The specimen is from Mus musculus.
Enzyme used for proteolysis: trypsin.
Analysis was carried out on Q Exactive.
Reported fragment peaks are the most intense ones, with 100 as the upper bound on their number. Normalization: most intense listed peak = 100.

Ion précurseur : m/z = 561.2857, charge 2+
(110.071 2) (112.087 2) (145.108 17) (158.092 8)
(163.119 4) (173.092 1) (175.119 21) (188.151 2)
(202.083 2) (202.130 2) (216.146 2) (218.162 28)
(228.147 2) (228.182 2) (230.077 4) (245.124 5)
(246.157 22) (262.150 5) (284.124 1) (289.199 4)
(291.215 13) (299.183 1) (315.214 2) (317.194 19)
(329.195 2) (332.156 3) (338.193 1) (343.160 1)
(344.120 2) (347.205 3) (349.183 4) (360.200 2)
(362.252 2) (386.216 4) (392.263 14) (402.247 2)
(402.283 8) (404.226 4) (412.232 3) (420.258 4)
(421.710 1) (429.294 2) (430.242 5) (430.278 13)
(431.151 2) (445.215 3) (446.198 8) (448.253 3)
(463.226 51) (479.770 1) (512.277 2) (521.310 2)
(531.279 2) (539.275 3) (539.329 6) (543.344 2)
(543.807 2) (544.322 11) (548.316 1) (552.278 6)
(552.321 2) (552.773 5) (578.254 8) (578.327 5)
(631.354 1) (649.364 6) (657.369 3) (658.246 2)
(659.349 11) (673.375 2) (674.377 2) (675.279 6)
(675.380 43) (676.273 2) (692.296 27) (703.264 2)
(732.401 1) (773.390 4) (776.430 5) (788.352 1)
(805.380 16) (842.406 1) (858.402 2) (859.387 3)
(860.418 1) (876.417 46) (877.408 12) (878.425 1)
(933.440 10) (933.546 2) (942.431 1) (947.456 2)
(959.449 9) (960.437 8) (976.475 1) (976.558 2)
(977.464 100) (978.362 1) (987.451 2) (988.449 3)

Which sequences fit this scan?
#1 (itraq4)-TAINDNSSR, 0.99

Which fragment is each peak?
463.226 y4, 876.417 y8, 218.162 a1, 692.296 y6, 246.157 b1, 175.119 y1, 317.194 b2, 145.108 whole tag, 805.380 y7, 430.278 b3, 659.349 b5, 544.322 b4, 402.283 a3, 446.198 y4-NH3, 158.092 y1-NH3, 578.254 y5, 552.278 precursor-H2O++, 245.124 y2-NH3, 552.773 precursor-NH3++, 262.150 y2, 230.077 int. ND, 773.390 b6, 289.199 a2, 349.183 y3, 859.387 y8-NH3, 332.156 y3-NH3, 445.215 y4-H2O, 112.087 imm. R-NH3, 431.151 int. NDNS, 858.402 y8-H2O, 202.083 int. NS, 947.456 b8, 344.120 int. NDN, 788.352 y7-NH3, 631.354 a5, 343.160 int. IND, 842.406 b7-H2O, 860.418 b7, 299.183 b2-H2O

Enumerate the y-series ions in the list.
y1, y2, y3, y4, y5, y6, y7 and y8.

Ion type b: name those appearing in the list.
b1, b2, b3, b4, b5, b6, b7 and b8.

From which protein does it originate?
Myosin-IIIb (Myo3b, Q1EG27), residues 471 to 479.